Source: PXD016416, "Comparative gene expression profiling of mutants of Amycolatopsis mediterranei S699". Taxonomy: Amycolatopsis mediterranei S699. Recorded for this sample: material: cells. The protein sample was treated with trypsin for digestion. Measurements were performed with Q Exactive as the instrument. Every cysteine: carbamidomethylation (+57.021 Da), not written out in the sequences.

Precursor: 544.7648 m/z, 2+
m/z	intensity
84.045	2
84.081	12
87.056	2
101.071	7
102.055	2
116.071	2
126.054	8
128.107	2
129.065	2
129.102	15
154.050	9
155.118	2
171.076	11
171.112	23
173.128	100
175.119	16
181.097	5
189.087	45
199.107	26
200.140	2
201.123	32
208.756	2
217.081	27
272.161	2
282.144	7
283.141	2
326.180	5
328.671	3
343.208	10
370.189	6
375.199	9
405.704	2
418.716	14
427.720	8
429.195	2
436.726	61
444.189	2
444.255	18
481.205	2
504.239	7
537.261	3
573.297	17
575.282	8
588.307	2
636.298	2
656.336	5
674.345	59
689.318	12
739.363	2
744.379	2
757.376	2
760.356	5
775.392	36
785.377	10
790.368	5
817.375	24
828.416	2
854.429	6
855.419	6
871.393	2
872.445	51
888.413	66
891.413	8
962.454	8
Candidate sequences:
  SEPTTETPAR: high, 99%
Monoisotopic mass: 1087.5146 Da
Precursor error: +0.4 ppm
Cleavages seen: 7 of 9
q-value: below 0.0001
Source protein: Small ribosomal subunit protein uS17 (rpsQ, A0A9R0U646)
Protein positions: 2-11
Taxon: Amycolatopsis mediterranei
Stretches of unproven order: S1-E2, P8-A9
Peaks accounted for: 84.045 -> immonium E-H2O; 102.055 -> immonium E; 171.112 -> int. PT-CO; 175.119 -> y1+; 181.097 -> int. PT-H2O; 189.087 -> a2+; 199.107 -> int. PT; 217.081 -> b2+; 326.180 -> y3-NH3+; 328.671 -> y6-H2O++; 343.208 -> y3+; 427.720 -> y8-H2O++; 429.195 -> int. EPTT; 436.726 -> y8++; 444.255 -> y4+; 573.297 -> y5+; 656.336 -> y6-H2O+; 674.345 -> y6+; 757.376 -> y7-H2O+; 775.392 -> y7+; 854.429 -> y8-H2O+; 855.419 -> y8-NH3+; 872.445 -> y8+